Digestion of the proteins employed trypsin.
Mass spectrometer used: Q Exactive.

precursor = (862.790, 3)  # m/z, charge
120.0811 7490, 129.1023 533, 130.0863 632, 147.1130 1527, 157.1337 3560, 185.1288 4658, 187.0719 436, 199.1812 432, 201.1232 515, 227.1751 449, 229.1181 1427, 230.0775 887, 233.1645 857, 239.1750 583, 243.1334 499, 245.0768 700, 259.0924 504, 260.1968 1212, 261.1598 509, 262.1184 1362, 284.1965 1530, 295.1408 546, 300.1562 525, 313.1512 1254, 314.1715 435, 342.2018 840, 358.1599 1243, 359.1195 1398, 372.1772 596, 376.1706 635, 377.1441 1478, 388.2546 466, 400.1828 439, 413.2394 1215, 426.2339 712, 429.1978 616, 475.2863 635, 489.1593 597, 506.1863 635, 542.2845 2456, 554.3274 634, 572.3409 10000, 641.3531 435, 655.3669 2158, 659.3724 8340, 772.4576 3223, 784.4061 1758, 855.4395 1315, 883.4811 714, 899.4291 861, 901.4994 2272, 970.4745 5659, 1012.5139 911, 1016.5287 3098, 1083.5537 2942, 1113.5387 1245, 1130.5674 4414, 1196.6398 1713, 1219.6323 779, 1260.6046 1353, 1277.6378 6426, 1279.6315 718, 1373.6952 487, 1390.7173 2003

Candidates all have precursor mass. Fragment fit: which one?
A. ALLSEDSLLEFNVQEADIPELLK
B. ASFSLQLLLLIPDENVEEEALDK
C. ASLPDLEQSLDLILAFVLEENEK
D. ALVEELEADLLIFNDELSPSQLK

D; ALVEELEADLLIFNDELSPSQLK. Matched b and y ions: 3 for A, 1 for B, 1 for C and 22 for D.

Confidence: 99%
Interpreted peaks: y5 = 572.3409; y6 = 659.3724; imm. F = 120.0811; y11 = 1277.6378; b9 = 970.4745; b2 = 185.1288; y10 = 1130.5674; a2 = 157.1337; y7 = 772.4576; y9 = 1016.5287; b10 = 1083.5537; b5 = 542.2845; y8 = 901.4994; b6 = 655.3669; y12 = 1390.7173; b7 = 784.4061; b11 = 1196.6398; b3 = 284.1965; y1 = 147.1130; FND internal = 377.1441; VE internal = 229.1181; NDE internal = 359.1195; FN internal = 262.1184; y11-17 = 1260.6046; b8 = 855.4395; PSQ internal = 313.1512; y10-17 = 1113.5387; VEE internal = 358.1599; b4 = 413.2394; y2 = 260.1968; ND internal = 230.0775; IF-28 internal = 233.1645; LVE internal = 342.2018; y8-18 = 883.4811; PSQL internal = 426.2339; DE internal = 245.0768; y4 = 475.2863; FNDE internal = 506.1863; y5-18 = 554.3274; y1-17 = 130.0863; LEAD internal = 429.1978; EEL internal = 372.1772; PSQ-18 internal = 295.1408; y1-18 = 129.1023; ADL internal = 300.1562; LS internal = 201.1232; IF internal = 261.1598; EE internal = 259.0924; EL internal = 243.1334; y12-17 = 1373.6952; y3 = 388.2546; LL internal = 227.1751; SPSQ internal = 400.1828; AD internal = 187.0719; LEA internal = 314.1715; LL-28 internal = 199.1812